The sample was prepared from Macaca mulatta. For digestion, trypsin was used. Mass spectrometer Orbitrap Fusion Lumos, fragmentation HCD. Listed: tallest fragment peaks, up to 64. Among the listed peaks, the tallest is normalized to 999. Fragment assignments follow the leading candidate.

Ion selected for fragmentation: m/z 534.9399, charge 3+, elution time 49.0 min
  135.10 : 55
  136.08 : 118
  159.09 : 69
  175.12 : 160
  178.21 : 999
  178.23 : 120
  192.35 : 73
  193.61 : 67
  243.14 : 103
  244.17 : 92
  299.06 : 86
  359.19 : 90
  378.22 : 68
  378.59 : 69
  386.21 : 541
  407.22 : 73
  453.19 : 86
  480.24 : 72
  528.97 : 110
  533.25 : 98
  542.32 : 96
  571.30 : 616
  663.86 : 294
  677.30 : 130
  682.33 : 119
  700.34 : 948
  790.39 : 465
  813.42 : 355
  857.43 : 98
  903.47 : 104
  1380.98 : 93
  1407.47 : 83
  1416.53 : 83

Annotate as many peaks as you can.
- y1, 175.12
- y3, 386.21
- y3²⁺, 193.61
- y5, 571.30
- y6, 700.34
- y7, 813.42
- y7²⁺, 407.22
- b5, 677.30
- b6, 790.39
- b7, 903.47
- y6-H2O, 682.33
- int IE, 243.14
- imm. W, 159.09

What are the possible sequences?
TKC(+57.02)TWLIEGQPNR
Chance of being right: 99%
Not ruled out: none in contention

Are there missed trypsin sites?
missed=1; after K2.

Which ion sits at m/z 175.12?
Peak at m/z 175.12, assigned y1: the last residue (R), charge 1+.